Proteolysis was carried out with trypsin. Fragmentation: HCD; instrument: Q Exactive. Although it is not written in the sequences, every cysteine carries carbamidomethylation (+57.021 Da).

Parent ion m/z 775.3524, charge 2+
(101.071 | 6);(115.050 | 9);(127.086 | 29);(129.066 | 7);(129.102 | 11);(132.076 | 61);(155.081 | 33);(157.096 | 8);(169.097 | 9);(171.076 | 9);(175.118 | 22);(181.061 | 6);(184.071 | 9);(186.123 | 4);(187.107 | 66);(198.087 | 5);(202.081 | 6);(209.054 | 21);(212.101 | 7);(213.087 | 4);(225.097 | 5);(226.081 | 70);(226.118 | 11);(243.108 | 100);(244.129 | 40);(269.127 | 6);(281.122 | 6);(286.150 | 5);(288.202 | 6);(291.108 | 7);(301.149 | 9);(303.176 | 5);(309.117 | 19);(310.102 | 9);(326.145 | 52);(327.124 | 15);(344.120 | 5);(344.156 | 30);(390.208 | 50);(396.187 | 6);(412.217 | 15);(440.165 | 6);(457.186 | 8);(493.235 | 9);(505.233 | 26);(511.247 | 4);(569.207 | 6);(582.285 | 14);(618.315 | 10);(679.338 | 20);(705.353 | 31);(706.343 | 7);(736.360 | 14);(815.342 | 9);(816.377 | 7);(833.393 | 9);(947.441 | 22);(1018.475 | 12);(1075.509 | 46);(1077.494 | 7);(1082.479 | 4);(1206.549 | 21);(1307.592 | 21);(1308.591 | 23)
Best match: NQTMGANQSIDSQR
Probability correct: 0.99
Close rivals: n/a
Mods: none
Calculated mass: 1548.6951 Da
Precursor error: -3.1 ppm
Share of listed intensity explained: 52%
Bond coverage: 11 of 13
Neutral mass: 1548.690 Da
Explained peaks:
(101.071 | 6) (immonium Q);(115.050 | 9) (n/a);(127.086 | 29) (n/a);(129.066 | 7) (internal-GA);(129.102 | 11) (n/a);(132.076 | 61) (n/a);(155.081 | 33) (n/a);(157.096 | 8) (n/a);(169.097 | 9) (n/a);(171.076 | 9) (n/a);(175.118 | 22) (y1);(181.061 | 6) (n/a);(184.071 | 9) (n/a);(186.123 | 4) (n/a);(187.107 | 66) (n/a);(198.087 | 5) (n/a);(202.081 | 6) (n/a);(209.054 | 21) (n/a);(212.101 | 7) (n/a);(213.087 | 4) (n/a);(225.097 | 5) (b2-H2O);(226.081 | 70) (b2-NH3);(226.118 | 11) (n/a);(243.108 | 100) (b2);(244.129 | 40) (n/a);(269.127 | 6) (n/a);(281.122 | 6) (n/a);(286.150 | 5) (y2-NH3);(288.202 | 6) (n/a);(291.108 | 7) (n/a);(301.149 | 9) (n/a);(303.176 | 5) (y2);(309.117 | 19) (n/a);(310.102 | 9) (n/a);(326.145 | 52) (b3-H2O);(327.124 | 15) (b3-NH3);(344.120 | 5) (n/a);(344.156 | 30) (b3);(390.208 | 50) (y3);(396.187 | 6) (n/a);(412.217 | 15) (n/a);(440.165 | 6) (n/a);(457.186 | 8) (b4-H2O);(493.235 | 9) (n/a);(505.233 | 26) (y4);(511.247 | 4) (n/a);(569.207 | 6) (n/a);(582.285 | 14) (n/a);(618.315 | 10) (y5);(679.338 | 20) (n/a);(705.353 | 31) (y6);(706.343 | 7) (n/a);(736.360 | 14) (n/a);(815.342 | 9) (n/a);(816.377 | 7) (y7-NH3);(833.393 | 9) (n/a);(947.441 | 22) (y8);(1018.475 | 12) (y9);(1075.509 | 46) (y10);(1077.494 | 7) (n/a);(1082.479 | 4) (n/a);(1206.549 | 21) (y11);(1307.592 | 21) (y12);(1308.591 | 23) (y12 13C)